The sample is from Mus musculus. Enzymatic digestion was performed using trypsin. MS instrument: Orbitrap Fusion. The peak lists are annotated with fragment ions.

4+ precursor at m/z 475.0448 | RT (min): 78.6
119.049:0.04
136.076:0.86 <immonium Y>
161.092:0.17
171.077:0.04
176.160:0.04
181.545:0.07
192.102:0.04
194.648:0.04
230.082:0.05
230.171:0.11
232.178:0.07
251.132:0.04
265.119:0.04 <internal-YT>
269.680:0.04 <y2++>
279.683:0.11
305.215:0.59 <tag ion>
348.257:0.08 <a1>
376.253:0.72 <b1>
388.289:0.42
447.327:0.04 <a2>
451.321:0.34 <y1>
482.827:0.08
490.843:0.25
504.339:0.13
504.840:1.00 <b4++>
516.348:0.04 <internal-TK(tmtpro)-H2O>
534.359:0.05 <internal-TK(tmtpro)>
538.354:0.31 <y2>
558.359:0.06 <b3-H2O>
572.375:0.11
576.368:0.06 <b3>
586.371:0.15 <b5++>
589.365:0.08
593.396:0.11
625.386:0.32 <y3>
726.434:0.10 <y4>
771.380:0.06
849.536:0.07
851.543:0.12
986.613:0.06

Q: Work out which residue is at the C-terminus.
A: K = lysine.

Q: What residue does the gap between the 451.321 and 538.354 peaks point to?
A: For a gap of 87.033, the match is serine (S), with residue mass 87.032.

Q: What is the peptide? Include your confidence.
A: (tmtpro)-AVTK(tmtpro)YTSSK(tmtpro) [99%]